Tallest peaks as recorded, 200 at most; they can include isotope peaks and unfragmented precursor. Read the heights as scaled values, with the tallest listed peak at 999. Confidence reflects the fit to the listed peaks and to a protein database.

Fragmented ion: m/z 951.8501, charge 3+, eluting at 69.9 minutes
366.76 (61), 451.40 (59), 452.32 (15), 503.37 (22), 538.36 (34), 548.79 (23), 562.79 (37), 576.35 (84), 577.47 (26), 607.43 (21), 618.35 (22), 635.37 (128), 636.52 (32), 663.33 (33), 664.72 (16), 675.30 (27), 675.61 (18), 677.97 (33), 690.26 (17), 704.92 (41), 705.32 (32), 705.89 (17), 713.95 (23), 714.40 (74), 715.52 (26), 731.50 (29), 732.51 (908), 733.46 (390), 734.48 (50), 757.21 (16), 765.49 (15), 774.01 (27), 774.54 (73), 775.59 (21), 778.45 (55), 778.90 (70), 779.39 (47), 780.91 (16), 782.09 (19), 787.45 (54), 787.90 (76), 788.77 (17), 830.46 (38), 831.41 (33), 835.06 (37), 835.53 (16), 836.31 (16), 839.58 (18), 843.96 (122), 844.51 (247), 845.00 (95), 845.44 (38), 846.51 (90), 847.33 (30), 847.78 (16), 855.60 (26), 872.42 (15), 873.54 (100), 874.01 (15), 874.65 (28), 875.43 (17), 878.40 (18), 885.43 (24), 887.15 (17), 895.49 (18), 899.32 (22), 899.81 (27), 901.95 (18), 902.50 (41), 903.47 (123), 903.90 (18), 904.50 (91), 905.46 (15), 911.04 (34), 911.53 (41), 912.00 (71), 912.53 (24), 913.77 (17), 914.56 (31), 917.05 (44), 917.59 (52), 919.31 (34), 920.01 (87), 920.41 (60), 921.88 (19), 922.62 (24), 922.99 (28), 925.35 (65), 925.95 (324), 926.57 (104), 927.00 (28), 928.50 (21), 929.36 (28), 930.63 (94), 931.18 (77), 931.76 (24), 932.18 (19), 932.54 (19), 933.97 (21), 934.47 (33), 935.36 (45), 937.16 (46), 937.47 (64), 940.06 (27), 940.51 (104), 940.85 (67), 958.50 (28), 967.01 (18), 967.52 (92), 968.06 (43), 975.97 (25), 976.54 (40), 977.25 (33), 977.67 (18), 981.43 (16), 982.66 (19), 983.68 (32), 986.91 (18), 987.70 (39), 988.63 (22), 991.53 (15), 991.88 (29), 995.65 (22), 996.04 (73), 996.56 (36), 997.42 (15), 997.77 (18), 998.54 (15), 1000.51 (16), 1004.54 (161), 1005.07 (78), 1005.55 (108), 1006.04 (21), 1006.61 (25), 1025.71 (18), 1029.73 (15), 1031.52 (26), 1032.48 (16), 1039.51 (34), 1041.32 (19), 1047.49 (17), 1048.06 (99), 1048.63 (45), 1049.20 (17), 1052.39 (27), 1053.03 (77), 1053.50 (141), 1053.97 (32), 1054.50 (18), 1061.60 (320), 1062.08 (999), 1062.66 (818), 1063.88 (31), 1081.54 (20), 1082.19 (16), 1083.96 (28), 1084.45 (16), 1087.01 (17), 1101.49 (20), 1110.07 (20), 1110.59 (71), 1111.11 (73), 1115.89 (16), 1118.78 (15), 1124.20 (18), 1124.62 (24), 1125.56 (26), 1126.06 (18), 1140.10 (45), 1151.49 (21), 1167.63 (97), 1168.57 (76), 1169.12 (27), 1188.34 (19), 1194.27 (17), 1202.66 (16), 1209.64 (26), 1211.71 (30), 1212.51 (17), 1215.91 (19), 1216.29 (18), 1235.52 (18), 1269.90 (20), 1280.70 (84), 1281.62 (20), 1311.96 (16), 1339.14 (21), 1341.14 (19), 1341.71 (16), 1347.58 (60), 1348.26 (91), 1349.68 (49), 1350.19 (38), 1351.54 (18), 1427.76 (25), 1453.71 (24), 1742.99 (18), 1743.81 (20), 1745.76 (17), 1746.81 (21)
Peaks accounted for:
y1	451.40
y2	538.36
y3	635.37
y4	732.51
y5	846.51
y6	903.47
y7	1004.54
y8	1167.63
y9	1280.70
y10	1427.76
y14++	933.97
b3	576.35
b5	774.54
b6	873.54
b7	930.63
b9	1124.62
b10	1211.71
b11++	663.33
b13++	787.45
b14++	843.96
b15++	925.95
b16++	975.97
b18++	1061.60
y3-NH3	618.35
y1 M+1	452.32
b3 M+1	577.47
y3 M+1	636.52
y4 M+1	733.46
b5 M+1	775.59
y5 M+1	847.33
y8 M+1	1168.57
b10 M+1	1212.51
y9 M+1	1281.62
Proposed sequence: [TMTpro]-GVDVVVGGHSNTFLYTGNPPSK[TMTpro], 0.99
Mods: a TMTpro tag on the N-terminus and a TMTpro tag on K22; Calculated mass: 2852.5318 Da; Precursor error: -1.2 ppm; Organism: Homo sapiens; Observed mass: 2852.528 Da; Order taken from the database: G1-D3

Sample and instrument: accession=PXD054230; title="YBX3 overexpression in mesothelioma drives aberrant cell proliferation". Source species: Homo sapiens. Sample details: material: cultured cells; mixed conditions: mesothelioma patient-derived cell lines 7T, 8T, 13T and healthy primary control cells. Peptides were produced with trypsin as the protease. The spectra come from Orbitrap Fusion Lumos, and fragmentation was by CID. The fragment scans are low resolution (about ±0.5 m/z).